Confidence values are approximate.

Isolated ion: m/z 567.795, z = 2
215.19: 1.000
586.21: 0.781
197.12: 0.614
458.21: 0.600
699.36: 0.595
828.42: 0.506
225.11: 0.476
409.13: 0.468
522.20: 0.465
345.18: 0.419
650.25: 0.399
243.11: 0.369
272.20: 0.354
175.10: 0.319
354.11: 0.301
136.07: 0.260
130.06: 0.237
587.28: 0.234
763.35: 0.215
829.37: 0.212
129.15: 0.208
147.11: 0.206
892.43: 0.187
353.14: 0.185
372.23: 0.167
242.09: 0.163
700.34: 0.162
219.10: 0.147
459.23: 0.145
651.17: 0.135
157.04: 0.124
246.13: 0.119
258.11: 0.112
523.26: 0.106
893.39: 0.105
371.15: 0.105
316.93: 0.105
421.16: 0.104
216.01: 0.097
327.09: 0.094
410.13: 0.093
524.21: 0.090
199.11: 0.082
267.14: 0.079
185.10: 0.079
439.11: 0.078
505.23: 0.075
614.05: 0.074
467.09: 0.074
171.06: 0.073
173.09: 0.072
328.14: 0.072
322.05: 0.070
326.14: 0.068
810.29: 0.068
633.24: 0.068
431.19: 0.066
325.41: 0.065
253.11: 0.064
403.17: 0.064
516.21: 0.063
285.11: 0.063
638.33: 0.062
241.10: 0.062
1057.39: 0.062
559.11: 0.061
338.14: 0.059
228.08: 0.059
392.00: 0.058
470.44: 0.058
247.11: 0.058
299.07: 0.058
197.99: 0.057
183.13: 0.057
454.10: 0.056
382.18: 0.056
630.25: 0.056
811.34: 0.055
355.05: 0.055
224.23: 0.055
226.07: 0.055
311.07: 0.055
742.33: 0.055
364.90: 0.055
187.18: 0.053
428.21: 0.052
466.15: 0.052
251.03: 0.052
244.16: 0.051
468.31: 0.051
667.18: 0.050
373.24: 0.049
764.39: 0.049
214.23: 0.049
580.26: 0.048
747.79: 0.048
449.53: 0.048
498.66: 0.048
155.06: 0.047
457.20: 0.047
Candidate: ELELQISM(ox)R
Confidence in the match: firm, 99%
PTMs: oxidation on M8; Chemical formula: C47H83N13O17S; Matched intensity: 35%; Species: Rattus norvegicus; Precursor neutral mass: 1133.575 Da; Order not fixed by the main ion series: E1-L2
Identified fragments: 157.04 is y1-H2O; 175.10 is y1; 215.19 is a2; 225.11 is b2-H2O; 243.11 is b2; 322.05 is y2; 354.11 is b3-H2O; 355.05 is b3-H2O M+1; 372.23 is b3; 373.24 is b3 M+1; 382.18 is y6++; 409.13 is y3; 410.13 is y3 M+1; 457.20 is a4; 505.23 is y4-NH3; 522.20 is y4; 523.26 is y4 M+1; 633.24 is y5-NH3; 650.25 is y5; 651.17 is y5 M+1; 763.35 is y6; 764.39 is y6 M+1; 892.43 is y7; 893.39 is y7 M+1

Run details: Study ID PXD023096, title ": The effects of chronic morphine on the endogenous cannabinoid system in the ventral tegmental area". The analysed material came from Rattus norvegicus. Recorded for this sample: strain: Sprague Dawley; material: ventral tegmental area tissue; extract: RIPA lysate, SDS-PAGE in-gel trypsin digest. For these measurements the instrument was Orbitrap Fusion Lumos. Low-resolution MS/MS; allow 0.5 m/z on fragment masses.